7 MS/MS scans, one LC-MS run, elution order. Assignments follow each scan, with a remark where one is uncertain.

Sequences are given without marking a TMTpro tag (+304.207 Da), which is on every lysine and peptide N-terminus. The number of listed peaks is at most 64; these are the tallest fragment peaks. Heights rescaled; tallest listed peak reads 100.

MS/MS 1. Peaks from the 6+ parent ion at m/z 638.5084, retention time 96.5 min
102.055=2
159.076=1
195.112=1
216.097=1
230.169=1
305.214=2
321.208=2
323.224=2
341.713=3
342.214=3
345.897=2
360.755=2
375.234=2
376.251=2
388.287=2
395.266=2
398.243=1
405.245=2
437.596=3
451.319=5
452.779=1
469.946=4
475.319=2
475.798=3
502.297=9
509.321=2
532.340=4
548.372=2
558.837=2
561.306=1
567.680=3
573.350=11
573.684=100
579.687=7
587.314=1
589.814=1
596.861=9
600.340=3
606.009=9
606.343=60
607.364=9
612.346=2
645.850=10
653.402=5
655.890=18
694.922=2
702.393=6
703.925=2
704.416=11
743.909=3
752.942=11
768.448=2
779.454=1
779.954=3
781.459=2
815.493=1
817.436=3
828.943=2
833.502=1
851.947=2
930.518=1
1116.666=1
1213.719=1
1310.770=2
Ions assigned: 102.06: imm(E) | 305.21: cleaved tag | 375.23: y(3) | 405.25: y(8)³⁺ | 437.60: y(9)³⁺ | 469.95: y(10)³⁺ | 475.80: b(4)-H3PO4²⁺ | 502.30: y(11)³⁺ | 532.34: b(5)-H3PO4²⁺ | 558.84: y(7)²⁺ | 587.31: y(5) | 596.86: b(6)-H3PO4²⁺ | 607.36: y(8)²⁺ | 645.85: b(6)²⁺ | 653.40: b(7)-H3PO4²⁺ | 655.89: y(9)²⁺ | 702.39: b(7)²⁺ | 703.93: b(8)-H3PO4²⁺ | 704.42: y(10)²⁺ | 743.91: b(8)-H2O²⁺ | 752.94: y(11)²⁺ | 768.45: b(9)-H3PO4²⁺ | 817.44: b(9)²⁺ | 851.95: b(10)-H2O²⁺ | 1116.67: y(7) | 1213.72: y(8) | 1310.77: y(9)
Candidate: SKGS[Phospho]LEITESQSADAEPPPPPKPDLSR
ID confidence: uncertain
Competing matches: S[Phospho]KGSLEITESQSADAEPPPPPKPDLSR - uncertain
The doubt is over which residue is modified.

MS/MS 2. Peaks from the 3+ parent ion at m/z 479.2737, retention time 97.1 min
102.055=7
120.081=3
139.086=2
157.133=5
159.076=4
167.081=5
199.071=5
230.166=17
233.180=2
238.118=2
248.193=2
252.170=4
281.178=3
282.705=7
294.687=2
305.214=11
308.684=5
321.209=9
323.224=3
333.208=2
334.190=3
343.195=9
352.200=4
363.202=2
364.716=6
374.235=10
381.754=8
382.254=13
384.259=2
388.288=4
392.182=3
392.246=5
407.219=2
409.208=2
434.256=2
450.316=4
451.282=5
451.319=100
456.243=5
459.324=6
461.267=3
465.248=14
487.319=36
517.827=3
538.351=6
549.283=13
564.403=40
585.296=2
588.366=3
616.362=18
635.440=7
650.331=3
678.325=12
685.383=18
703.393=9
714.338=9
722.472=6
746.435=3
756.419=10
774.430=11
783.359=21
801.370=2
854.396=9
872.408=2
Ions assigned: 102.06: imm(E) | 159.08: internal-SA | 282.71: y(2)²⁺ | 305.21: cleaved tag | 451.32: y(1) | 487.32: b(2)-H3PO4 | 564.40: y(2) | 585.30: b(2) | 616.36: b(3)-H3PO4 | 635.44: y(3) | 703.39: b(4)-H3PO4 | 714.34: b(3) | 722.47: y(4) | 774.43: b(5)-H3PO4 | 783.36: b(4)-H2O | 801.37: b(4) | 854.40: b(5)-H2O | 872.41: b(5)
Candidate: S[Phospho]LESALK
ID confidence: probable
Share of listed intensity explained: 54%
Bonds covered: 5 of 6
Residues the ladder does not order: S1-L2

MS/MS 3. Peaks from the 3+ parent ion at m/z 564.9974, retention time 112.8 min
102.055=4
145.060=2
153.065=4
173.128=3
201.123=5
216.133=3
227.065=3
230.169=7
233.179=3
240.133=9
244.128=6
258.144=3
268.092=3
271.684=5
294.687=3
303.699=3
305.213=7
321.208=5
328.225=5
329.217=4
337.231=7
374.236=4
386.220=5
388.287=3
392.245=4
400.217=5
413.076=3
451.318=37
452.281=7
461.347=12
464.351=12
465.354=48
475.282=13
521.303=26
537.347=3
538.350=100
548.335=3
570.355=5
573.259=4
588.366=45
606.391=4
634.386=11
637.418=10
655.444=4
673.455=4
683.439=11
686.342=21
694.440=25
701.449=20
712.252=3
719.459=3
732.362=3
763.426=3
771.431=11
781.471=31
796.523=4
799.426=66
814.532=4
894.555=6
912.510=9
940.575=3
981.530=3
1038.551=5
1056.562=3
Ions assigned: 145.06: internal-SG | 173.13: internal-IS-CO | 201.12: internal-IS | 240.13: internal-ISG-H2O | 244.13: internal-SGV | 258.14: internal-ISG | 305.21: cleaved tag | 392.25: b(1) | 451.32: y(1) | 475.28: b(2)-H3PO4 | 538.35: y(2) | 573.26: b(2) | 588.37: b(3)-H3PO4 | 637.42: y(3) | 686.34: b(3) | 694.44: y(4) | 701.45: b(4)-H3PO4 | 771.43: a(4) | 781.47: y(5) | 799.43: b(4) | 814.53: b(5)-H3PO4 | 894.56: y(6) | 912.51: b(5) | 981.53: b(6)-H2O | 1038.55: b(7)-H2O | 1056.56: b(7)
Candidate: ST[Phospho]LIISGVSK
ID confidence: probable
Competing matches: S[Phospho]TLIISGVSK - outside chance
The doubt is over which residue is modified.
Share of listed intensity explained: 65%
Bonds covered: 9 of 9
Residues the ladder does not order: none

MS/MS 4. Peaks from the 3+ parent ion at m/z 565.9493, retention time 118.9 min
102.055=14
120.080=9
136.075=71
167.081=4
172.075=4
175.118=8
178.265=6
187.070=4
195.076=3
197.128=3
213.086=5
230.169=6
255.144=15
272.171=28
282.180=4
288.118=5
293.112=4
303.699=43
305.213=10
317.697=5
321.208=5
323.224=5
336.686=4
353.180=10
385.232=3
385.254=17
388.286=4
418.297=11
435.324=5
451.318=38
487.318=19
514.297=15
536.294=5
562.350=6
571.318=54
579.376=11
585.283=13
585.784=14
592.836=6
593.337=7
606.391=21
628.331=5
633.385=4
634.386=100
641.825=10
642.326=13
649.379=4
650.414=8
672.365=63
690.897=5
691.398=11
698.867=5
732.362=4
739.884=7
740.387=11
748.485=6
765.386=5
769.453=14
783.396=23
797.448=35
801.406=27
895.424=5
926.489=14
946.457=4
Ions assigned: 102.06: imm(E) | 120.08: imm(F) | 136.08: imm(Y) | 175.12: y(1) | 187.07: internal-GE | 255.14: y(2)-NH3 | 272.17: y(2) | 288.12: internal-ETG | 293.11: internal-YE | 305.21: cleaved tag | 336.69: y(6)²⁺ | 385.25: y(3) | 418.30: b(1) | 487.32: b(2)-H3PO4 | 514.30: y(4) | 571.32: y(5) | 634.39: b(3)-H3PO4 | 672.37: y(6) | 732.36: b(3) | 783.40: y(7)-H2O | 797.45: b(4)-H3PO4 | 801.41: y(7) | 895.42: b(4) | 926.49: b(5)-H3PO4 | 946.46: y(8)-H2O
Candidate: LS[Phospho]FYETGEIPR
ID confidence: secure
Share of listed intensity explained: 62%
Bonds covered: 9 of 10
Residues the ladder does not order: S2-F3

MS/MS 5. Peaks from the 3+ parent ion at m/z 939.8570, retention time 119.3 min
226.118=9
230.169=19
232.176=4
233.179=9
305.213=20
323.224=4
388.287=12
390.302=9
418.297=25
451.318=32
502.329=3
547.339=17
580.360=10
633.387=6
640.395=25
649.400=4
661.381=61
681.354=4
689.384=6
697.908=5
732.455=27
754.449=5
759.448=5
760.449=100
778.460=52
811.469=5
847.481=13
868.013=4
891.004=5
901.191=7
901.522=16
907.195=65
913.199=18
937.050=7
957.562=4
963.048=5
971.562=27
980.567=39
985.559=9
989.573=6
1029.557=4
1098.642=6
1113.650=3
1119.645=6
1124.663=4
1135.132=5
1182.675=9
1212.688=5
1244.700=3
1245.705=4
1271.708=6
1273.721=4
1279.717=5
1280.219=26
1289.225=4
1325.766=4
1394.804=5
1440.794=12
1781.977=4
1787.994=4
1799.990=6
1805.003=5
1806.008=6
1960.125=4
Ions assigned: 226.12: internal-PQ | 305.21: cleaved tag | 390.30: a(1) | 418.30: b(1) | 451.32: y(1) | 547.34: b(2) | 580.36: y(2) | 633.39: a(3) | 640.40: y(6)-H3PO4²⁺ | 661.38: b(3) | 681.35: internal-PQLNLD | 689.38: y(6)²⁺ | 697.91: y(7)-H3PO4²⁺ | 732.46: a(4) | 754.45: y(8)-H3PO4²⁺ | 760.45: b(4) | 778.46: y(4) | 811.47: y(9)-H3PO4²⁺ | 847.48: y(5)-H3PO4 | 868.01: y(10)-H3PO4²⁺ | 907.20: parent-H3PO4³⁺ | 937.05: b(11)²⁺ | 957.56: a(6) | 971.56: b(12)-H3PO4²⁺ | 980.57: y(12)-H3PO4²⁺ | 985.56: b(6) | 1029.56: y(12)²⁺ | 1098.64: b(7) | 1135.13: b(15)-H3PO4²⁺ | 1212.69: b(8) | 1325.77: b(9) | 1394.80: y(7)-H3PO4 | 1440.79: b(10) | 1960.13: y(12)-H3PO4
Candidate: LENVPQLNLDKS[Phospho]PTEK
ID confidence: secure
Share of listed intensity explained: 74%
Bonds covered: 13 of 15
Residues the ladder does not order: P5-Q6, P13-T14

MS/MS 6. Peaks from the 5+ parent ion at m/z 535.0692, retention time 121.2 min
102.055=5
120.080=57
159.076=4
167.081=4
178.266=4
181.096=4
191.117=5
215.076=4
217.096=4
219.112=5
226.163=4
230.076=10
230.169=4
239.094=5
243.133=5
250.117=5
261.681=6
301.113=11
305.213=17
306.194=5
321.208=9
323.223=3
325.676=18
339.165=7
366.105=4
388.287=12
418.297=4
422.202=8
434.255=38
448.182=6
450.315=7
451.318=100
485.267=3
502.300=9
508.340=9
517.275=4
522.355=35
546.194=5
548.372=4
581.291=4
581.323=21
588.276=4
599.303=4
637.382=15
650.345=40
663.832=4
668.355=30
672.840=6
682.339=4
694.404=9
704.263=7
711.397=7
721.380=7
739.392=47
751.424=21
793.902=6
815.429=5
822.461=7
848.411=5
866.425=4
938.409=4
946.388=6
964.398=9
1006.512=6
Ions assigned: 102.06: imm(E) | 120.08: imm(F) | 159.08: internal-SA | 191.12: internal-FA-CO | 219.11: internal-FA | 226.16: y(1)²⁺ | 230.08: internal-GGD | 243.13: internal-LE | 261.68: y(2)²⁺ | 301.11: internal-AGGD | 305.21: cleaved tag | 366.11: internal-PST[Phospho] | 434.26: b(1) | 451.32: y(1) | 485.27: y(7)²⁺ | 522.36: y(2) | 581.32: b(2) | 599.30: internal-PTGTLE | 637.38: y(3) | 650.35: b(3)-H2O | 668.36: b(3) | 694.40: y(4) | 711.40: a(4) | 721.38: b(4)-H2O | 739.39: b(4) | 751.42: y(5) | 822.46: y(6) | 1006.51: b(7)-H3PO4
Candidate: EFSAPST[Phospho]PTGTLEFAGGDAK
ID confidence: uncertain
Competing matches: EFSAPS[Phospho]TPTGTLEFAGGDAK - outside chance; EFSAPSTPTGT[Phospho]LEFAGGDAK - outside chance; EFSAPSTPT[Phospho]GTLEFAGGDAK - outside chance
The doubt is over which residue is modified.

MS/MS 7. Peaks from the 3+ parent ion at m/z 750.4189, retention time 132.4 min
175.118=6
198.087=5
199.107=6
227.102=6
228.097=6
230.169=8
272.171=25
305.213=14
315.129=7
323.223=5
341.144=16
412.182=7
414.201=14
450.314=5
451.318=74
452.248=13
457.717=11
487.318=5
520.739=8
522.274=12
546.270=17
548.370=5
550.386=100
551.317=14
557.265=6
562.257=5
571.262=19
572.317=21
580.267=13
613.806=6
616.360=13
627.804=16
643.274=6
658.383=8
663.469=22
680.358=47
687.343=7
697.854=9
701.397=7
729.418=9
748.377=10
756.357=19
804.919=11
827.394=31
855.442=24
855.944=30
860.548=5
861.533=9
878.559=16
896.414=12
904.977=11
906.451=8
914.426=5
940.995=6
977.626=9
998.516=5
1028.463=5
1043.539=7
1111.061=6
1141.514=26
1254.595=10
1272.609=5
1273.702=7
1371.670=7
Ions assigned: 305.21: cleaved tag | 451.32: y(1) | 550.39: y(2) | 643.27: b(4) | 658.38: b(5)-H3PO4 | 663.47: y(3) | 729.42: b(6)-H3PO4 | 756.36: b(5) | 827.39: b(6) | 860.55: y(5)-H2O | 861.53: y(5)-NH3 | 878.56: y(5) | 896.41: b(7)-H2O | 914.43: b(7) | 977.63: y(6) | 1141.51: b(10)-H2O | 1254.60: b(11)-H2O | 1272.61: b(11) | 1273.70: b(12)-H3PO4 | 1371.67: b(12)
Candidate: GS[Phospho]GGLASSGTLVQSIVK
ID confidence: probable
Share of listed intensity explained: 45%
Bonds covered: 9 of 16
Residues the ladder does not order: G1-G4, S8-L11, Q13-S14

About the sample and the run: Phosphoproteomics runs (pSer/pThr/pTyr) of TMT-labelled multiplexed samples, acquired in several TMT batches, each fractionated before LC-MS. Proteins were subjected to digestion with trypsin. Precursors were fragmented using HCD.